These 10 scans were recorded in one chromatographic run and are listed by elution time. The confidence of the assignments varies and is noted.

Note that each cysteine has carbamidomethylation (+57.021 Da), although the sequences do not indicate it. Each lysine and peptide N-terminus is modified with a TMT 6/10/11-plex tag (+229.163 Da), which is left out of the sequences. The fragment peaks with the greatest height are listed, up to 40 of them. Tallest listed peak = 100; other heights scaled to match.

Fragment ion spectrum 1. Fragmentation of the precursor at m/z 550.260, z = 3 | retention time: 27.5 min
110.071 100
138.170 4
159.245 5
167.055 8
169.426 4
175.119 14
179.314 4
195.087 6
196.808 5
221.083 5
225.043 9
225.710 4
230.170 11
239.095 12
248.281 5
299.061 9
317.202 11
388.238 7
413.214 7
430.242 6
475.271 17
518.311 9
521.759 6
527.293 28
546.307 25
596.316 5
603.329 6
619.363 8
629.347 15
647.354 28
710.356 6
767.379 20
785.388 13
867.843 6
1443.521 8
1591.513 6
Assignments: 110.071 -> imm H, 175.119 -> y1, 195.087 -> internal HG, 230.170 -> whole tag, 317.202 -> b1, 388.238 -> b2, 413.214 -> y4-NH3, 430.242 -> y4, 475.271 -> b3, 518.311 -> a4, 527.293 -> y5, 546.307 -> b4, 596.316 -> y6-H3PO4, 619.363 -> a5, 629.347 -> b5-H2O, 647.354 -> b5, 710.356 -> y8-H3PO4, 767.379 -> y9-H3PO4
Best hit: SASATHGGGS(+79.97)PPGTR
Chance of being right: 99%
Not ruled out: none close
Modifications: phosphorylation on S10 | Share of listed intensity explained: 73% | Bond coverage: 8 of 14 | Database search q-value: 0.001 | Species: Homo sapiens | Measured neutral mass: 1647.758 Da | Peptide ends: one end was not made by the enzyme | Residues the ladder does not order: H6-S10, P12-T14

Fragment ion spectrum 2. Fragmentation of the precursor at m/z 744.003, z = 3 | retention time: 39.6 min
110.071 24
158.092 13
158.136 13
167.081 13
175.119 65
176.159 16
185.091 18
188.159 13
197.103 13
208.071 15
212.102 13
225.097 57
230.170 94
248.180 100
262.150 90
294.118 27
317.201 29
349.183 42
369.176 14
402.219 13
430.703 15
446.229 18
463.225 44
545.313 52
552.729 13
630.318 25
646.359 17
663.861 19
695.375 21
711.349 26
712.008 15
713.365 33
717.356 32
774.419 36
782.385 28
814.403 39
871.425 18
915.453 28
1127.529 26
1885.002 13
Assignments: 158.092 -> y1-NH3, 175.119 -> y1, 212.102 -> internal PGG, 230.170 -> whole tag, 262.150 -> y2, 317.201 -> b1, 349.183 -> y3, 430.703 -> y8-H2O^2+, 463.225 -> y4, 545.313 -> b3, 646.359 -> b4, 711.349 -> precursor-H3PO4^3+, 774.419 -> b5
Best hit: SIDTQT(+79.97)PGGADRGSN(+0.98)NSSR
Chance of being right: 75%
Not ruled out: SIDTQT(+79.97)PGGADRGSNN(+0.98)SSR (prob. 10%); something unlisted (prob. 15%)
Species: Homo sapiens | Measured neutral mass: 2228.987 Da

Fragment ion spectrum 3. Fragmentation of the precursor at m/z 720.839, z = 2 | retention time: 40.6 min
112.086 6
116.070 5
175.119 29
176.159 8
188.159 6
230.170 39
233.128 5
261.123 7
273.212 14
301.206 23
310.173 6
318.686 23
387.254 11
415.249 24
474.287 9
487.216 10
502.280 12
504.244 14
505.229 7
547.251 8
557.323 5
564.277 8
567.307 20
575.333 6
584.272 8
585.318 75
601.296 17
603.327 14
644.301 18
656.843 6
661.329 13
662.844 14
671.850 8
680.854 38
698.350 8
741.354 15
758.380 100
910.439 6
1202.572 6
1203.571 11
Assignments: 112.086 -> imm R-NH3, 175.119 -> y1, 230.170 -> whole tag, 233.128 -> internal PY-CO, 261.123 -> internal PY, 273.212 -> a1, 301.206 -> b1, 387.254 -> a2, 415.249 -> b2, 474.287 -> a3, 487.216 -> internal PPYE, 502.280 -> b3, 547.251 -> y4-NH3, 564.277 -> y4, 584.272 -> internal PPPYE, 585.318 -> b4-H3PO4, 644.301 -> y5-NH3, 661.329 -> y5, 671.850 -> precursor-H3PO4^2+, 741.354 -> y6-NH3, 758.380 -> y6
Best hit: ANST(+79.97)PPPYER
Chance of being right: 98%
Not ruled out: none close
Modifications: phosphorylation on T4 | Share of listed intensity explained: 67% | Bond coverage: 7 of 9 | Species: Homo sapiens | Measured neutral mass: 1439.663 Da | Peptide ends: one end was not made by the enzyme | Residues the ladder does not order: P7-E9

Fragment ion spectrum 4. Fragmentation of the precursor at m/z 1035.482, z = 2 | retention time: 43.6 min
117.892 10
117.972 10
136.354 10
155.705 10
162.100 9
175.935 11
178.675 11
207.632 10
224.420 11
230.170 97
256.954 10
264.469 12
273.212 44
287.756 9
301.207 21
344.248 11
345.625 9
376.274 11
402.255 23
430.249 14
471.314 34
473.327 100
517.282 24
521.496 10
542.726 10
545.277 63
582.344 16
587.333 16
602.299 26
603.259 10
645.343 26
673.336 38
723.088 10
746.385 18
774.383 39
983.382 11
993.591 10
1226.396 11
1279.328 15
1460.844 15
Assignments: 230.170 -> whole tag, 273.212 -> a1, 301.207 -> b1, 376.274 -> y1, 473.327 -> y2, 517.282 -> b3, 645.343 -> b4
Best hit: ASEQMDGDNTT(+79.97)HPK picked at isotope +1
Chance of being right: 25%
Not ruled out: ASEQMDGDNT(+79.97)THPK picked at isotope +1 (prob. 20%); something unlisted (prob. 55%)
Measured neutral mass: 2068.949 Da (M+1 peak)

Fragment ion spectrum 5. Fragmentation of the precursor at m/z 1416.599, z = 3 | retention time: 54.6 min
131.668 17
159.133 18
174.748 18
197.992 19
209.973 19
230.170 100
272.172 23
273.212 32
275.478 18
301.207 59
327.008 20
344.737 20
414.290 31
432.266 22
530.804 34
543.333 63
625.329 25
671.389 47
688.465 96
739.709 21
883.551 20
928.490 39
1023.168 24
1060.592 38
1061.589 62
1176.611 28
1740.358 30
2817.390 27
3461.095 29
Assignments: 230.170 -> whole tag, 273.212 -> a1, 301.207 -> b1, 344.737 -> y4^2+, 414.290 -> b2, 543.333 -> b3, 671.389 -> b4, 688.465 -> y4, 928.490 -> b6, 1176.611 -> y8
Best hit: ALEQQEAES(+79.97)DS(+79.97)SDTEEKDDDDDDEEDVGKR picked at isotope +1
Chance of being right: 20%
Not ruled out: ALEQQEAES(+79.97)DSS(+79.97)DTEEKDDDDDDEEDVGKR picked at isotope +1 (prob. 20%); ALEQQEAESDS(+79.97)S(+79.97)DTEEKDDDDDDEEDVGKR picked at isotope +1 (prob. 15%); ALEQQEAES(+79.97)DSSDT(+79.97)EEKDDDDDDEEDVGKR picked at isotope +1 (prob. 15%); something unlisted (prob. 30%)
Measured neutral mass: 4246.775 Da (M+1 peak)

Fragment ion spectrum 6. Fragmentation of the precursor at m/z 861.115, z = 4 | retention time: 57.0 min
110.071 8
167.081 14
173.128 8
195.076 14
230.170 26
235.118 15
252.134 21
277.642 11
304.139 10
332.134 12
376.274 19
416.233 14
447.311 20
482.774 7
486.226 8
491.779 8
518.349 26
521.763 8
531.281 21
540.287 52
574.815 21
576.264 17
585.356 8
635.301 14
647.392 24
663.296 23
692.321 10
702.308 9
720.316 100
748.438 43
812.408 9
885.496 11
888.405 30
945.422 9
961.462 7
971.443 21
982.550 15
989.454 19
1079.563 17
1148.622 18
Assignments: 110.071 -> imm H, 230.170 -> whole tag, 235.118 -> internal PH, 376.274 -> y1, 416.233 -> b2, 447.311 -> y2, 482.774 -> y7-H2O^2+, 491.779 -> y7^2+, 518.349 -> y3, 574.815 -> y9-H3PO4^2+, 576.264 -> b3, 635.301 -> a4, 647.392 -> y4, 663.296 -> b4, 692.321 -> a5, 702.308 -> b5-H2O, 720.316 -> b5, 748.438 -> y5, 885.496 -> y6, 888.405 -> b7, 961.462 -> a8, 971.443 -> b8-H2O, 982.550 -> y7, 989.454 -> b8, 1148.622 -> y9-H3PO4
Best hit: GECSGPATVNNS(+79.97)S(+79.97)DTESIPS(+79.97)PHTEAAK
Chance of being right: 15%
Not ruled out: GECSGPATVNNSS(+79.97)DTES(+79.97)IPS(+79.97)PHTEAAK (prob. 15%); GECSGPATVNNS(+79.97)SDTES(+79.97)IPS(+79.97)PHTEAAK (prob. 15%); GECSGPATVNNS(+79.97)SDT(+79.97)ESIPS(+79.97)PHTEAAK (prob. 10%); something unlisted (prob. 45%)
Measured neutral mass: 3440.431 Da

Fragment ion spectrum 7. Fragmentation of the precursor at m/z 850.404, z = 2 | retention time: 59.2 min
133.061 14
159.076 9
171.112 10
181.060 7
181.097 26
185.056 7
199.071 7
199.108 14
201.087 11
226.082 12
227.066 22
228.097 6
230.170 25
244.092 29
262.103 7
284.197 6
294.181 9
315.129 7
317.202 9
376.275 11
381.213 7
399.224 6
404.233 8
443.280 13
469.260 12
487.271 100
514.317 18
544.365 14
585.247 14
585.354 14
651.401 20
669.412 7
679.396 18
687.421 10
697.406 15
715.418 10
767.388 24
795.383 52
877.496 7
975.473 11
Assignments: 133.061 -> y1, 159.076 -> internal SA, 171.112 -> internal PT-CO, 181.097 -> internal PT-H2O, 199.108 -> internal PT, 201.087 -> internal AE, 230.170 -> whole tag, 244.092 -> y2-H2O, 262.103 -> y2, 315.129 -> y3-H2O, 317.202 -> b1, 399.224 -> internal PTIS, 404.233 -> b2, 487.271 -> b3-H3PO4, 585.247 -> b3, 697.406 -> b5-H3PO4, 767.388 -> a5, 795.383 -> b5, 975.473 -> b7-H2O
Best hit: SST(+79.97)PLPTISSSAEN
Chance of being right: 85%
Not ruled out: something unlisted (prob. 15%)
Modifications: phosphorylation on T3 | Share of listed intensity explained: 62% | Bond coverage: 6 of 13 | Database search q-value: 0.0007 | Species: Homo sapiens | Measured neutral mass: 1698.793 Da | Peptide ends: one end was not made by the enzyme | Residues the ladder does not order: P4-L5, P6-A12

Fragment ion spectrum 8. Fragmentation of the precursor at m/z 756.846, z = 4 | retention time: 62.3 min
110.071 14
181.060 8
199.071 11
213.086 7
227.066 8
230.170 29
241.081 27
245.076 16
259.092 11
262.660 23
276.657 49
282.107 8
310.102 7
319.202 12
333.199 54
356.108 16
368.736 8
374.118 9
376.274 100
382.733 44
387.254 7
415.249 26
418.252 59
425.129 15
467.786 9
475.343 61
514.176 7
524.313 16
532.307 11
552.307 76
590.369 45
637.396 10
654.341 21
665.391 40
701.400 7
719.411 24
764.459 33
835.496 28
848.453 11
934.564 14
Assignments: 110.071 -> imm H, 227.066 -> internal ED-H2O, 230.170 -> whole tag, 241.081 -> internal EE-H2O, 245.076 -> internal ED, 259.092 -> internal EE, 276.657 -> b3^2+, 333.199 -> b4^2+, 356.108 -> internal EED-H2O, 374.118 -> internal EED, 376.274 -> y1, 382.733 -> b5^2+, 387.254 -> a2, 415.249 -> b2, 418.252 -> b6^2+, 467.786 -> b7^2+, 475.343 -> y2, 524.313 -> a3, 532.307 -> b8^2+, 552.307 -> b3, 590.369 -> y3, 637.396 -> a4, 654.341 -> b10^2+, 665.391 -> b4, 701.400 -> y4-H2O, 719.411 -> y4, 764.459 -> b5, 835.496 -> b6, 848.453 -> y5, 934.564 -> b7
Best hit: GQHLVAVEEDAES(+79.97)EDEEEEDVK
Chance of being right: 99%
Not ruled out: none close
Modifications: phosphorylation on S13 | Share of listed intensity explained: 89% | Bond coverage: 13 of 21 | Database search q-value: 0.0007 | Species: Homo sapiens | Measured neutral mass: 3023.355 Da | Peptide ends: one end was not made by the enzyme | Residues the ladder does not order: G1-Q2, E9-D10, A11-E17

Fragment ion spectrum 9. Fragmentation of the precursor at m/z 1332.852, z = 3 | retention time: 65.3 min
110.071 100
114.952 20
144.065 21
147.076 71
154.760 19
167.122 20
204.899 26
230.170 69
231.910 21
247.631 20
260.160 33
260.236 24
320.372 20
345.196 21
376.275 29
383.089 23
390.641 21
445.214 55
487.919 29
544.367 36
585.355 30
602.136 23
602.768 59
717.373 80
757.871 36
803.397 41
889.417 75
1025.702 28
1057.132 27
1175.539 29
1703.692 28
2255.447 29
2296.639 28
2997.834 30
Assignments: 110.071 -> imm H, 147.076 -> y1, 230.170 -> whole tag, 260.160 -> y2, 445.214 -> b6^2+, 602.768 -> b9^2+, 717.373 -> b4, 889.417 -> b6
Best hit: TRDDGDEEGLLT(+79.97)HS(+79.97)EEELEHS(+79.97)QDTDADDGALQ
Chance of being right: 15%
Not ruled out: TRDDGDEEGLLTHS(+79.97)EEELEHS(+79.97)QDT(+79.97)DADDGALQ (prob. 15%); TRDDGDEEGLLT(+79.97)HS(+79.97)EEELEHSQDT(+79.97)DADDGALQ (prob. 10%); TRDDGDEEGLLT(+79.97)HSEEELEHS(+79.97)QDT(+79.97)DADDGALQ (prob. 10%); something unlisted (prob. 50%)
Measured neutral mass: 3995.534 Da

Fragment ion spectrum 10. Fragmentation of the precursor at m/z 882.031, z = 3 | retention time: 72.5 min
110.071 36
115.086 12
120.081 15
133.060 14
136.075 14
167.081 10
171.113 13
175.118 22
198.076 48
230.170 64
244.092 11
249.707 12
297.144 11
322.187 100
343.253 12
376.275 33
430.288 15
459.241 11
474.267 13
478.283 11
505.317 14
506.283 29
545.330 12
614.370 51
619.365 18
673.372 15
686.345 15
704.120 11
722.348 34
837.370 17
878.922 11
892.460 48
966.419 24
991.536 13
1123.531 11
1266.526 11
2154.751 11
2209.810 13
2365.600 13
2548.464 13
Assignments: 110.071 -> imm H, 120.081 -> imm F, 175.118 -> y1, 230.170 -> whole tag, 322.187 -> y2, 343.253 -> b1, 430.288 -> b2, 614.370 -> b4-H3PO4, 722.348 -> y6, 837.370 -> y7, 966.419 -> y8
Best hit: LSTT(+79.97)PS(+79.97)PTSS(+79.97)LHEDGVEDFR
Chance of being right: 25%
Not ruled out: LSTT(+79.97)PS(+79.97)PTS(+79.97)SLHEDGVEDFR (prob. 15%); LST(+79.97)TPS(+79.97)PTSS(+79.97)LHEDGVEDFR (prob. 10%); LSTT(+79.97)PSPTS(+79.97)S(+79.97)LHEDGVEDFR (prob. 5%); something unlisted (prob. 45%)
Measured neutral mass: 2643.071 Da

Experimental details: Species of origin: Homo sapiens. Phosphoproteomics of three human biliary tract cancer cell lines treated briefly with the LAT1 inhibitor JPH203 versus untreated controls. Cells were treated for 15 or 30 minutes to find immediate phosphorylation signaling changes. Recorded for this sample: material: biliary tract cancer cells; strain: KKU-100; time: 30 min; extract: Fe(III)-IMAC phosphopeptide enrichment. The sample was digested using trypsin. Recorded on Q Exactive.